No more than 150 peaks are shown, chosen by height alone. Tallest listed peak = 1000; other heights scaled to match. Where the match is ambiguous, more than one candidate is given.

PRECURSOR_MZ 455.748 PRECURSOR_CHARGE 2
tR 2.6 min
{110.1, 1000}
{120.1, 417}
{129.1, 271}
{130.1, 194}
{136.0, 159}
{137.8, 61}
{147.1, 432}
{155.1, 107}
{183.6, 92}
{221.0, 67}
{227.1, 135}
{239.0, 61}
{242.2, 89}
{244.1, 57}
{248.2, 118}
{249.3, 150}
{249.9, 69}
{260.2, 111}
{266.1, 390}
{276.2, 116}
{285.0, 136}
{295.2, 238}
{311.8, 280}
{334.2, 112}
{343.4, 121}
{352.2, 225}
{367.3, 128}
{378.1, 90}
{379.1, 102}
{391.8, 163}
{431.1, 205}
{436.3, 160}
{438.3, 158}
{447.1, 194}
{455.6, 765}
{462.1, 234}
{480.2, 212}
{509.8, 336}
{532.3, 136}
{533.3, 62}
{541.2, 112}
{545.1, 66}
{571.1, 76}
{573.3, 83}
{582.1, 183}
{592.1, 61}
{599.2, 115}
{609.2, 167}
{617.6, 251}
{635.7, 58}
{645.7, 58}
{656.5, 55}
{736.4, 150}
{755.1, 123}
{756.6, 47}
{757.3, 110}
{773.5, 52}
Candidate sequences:
1) HQLTHFK, probability 99%
PTMs: none
Elemental formula: C42H63N13O10
Theoretical neutral mass: 909.4821 Da
Bond coverage: 5 of 6
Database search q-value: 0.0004
Observed mass: 909.481 Da
Explained peaks: 120.1 is imm. F, 129.1 is y1-H2O, 147.1 is y1, 266.1 is b2, 276.2 is y2-H2O, 379.1 is b3, 431.1 is y3, 480.2 is b4, 532.3 is y4, 533.3 is y4 M+1, 599.2 is b5-H2O, 773.5 is y6

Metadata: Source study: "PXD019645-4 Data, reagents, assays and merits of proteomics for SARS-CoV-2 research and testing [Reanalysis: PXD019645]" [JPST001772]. The peptides result from digestion with trypsin. Run on Orbitrap Fusion Lumos. Fragment tolerance: 0.5 m/z.